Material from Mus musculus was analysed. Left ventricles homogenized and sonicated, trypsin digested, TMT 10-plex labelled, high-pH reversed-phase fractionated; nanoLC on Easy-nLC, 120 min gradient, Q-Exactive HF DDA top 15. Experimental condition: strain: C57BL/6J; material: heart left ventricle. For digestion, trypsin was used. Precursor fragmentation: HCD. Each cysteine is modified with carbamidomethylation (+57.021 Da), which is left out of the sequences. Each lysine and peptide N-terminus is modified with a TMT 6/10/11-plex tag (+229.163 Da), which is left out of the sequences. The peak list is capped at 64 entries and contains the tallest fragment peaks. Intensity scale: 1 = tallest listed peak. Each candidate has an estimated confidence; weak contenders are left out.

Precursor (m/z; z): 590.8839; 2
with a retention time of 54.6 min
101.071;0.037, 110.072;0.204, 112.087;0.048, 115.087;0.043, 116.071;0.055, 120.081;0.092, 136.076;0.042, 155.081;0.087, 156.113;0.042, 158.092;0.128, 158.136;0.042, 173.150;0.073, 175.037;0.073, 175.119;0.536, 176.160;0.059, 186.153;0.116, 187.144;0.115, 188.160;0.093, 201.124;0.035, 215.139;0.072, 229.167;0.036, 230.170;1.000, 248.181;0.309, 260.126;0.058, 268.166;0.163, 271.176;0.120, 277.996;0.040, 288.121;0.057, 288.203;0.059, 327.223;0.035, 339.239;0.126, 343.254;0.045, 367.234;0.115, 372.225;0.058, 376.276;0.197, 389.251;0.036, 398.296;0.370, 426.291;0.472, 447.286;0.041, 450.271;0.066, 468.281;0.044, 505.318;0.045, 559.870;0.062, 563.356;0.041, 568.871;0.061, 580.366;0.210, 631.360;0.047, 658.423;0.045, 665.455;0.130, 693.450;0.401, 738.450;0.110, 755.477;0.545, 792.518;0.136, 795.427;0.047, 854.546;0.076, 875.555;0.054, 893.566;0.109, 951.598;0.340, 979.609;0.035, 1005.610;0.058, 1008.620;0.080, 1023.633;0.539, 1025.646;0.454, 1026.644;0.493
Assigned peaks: 175.119 -> y(1) | 288.203 -> y(2) | 389.251 -> y(3) | 658.423 -> y(6) | 755.477 -> y(7) | 854.546 -> y(8) | 327.223 -> b(1) | 426.291 -> b(2) | 580.366 -> b(4) | 693.450 -> b(5) | 792.518 -> b(6) | 893.566 -> b(7) | 158.092 -> y(1)-NH3 | 271.176 -> y(2)-NH3 | 372.225 -> y(3)-NH3 | 738.450 -> y(7)-NH3 | 875.555 -> b(7)-H2O | 398.296 -> a(2) | 665.455 -> a(5) | 268.166 -> int PGL | 367.234 -> int VPGL | 468.281 -> int PGLVT | 112.087 -> immonium R-NH3 | 230.170 -> whole tag
Leading candidate: PVPGLVTLR
Match probability: 99%
Modifications: only the fixed ones | Formula: C52[13C]4H98N13[15N]O13 | Source protein: Pregnancy zone protein (Pzp, Q61838) | Protein's organism: Mus musculus | Neutral mass: 1179.753 Da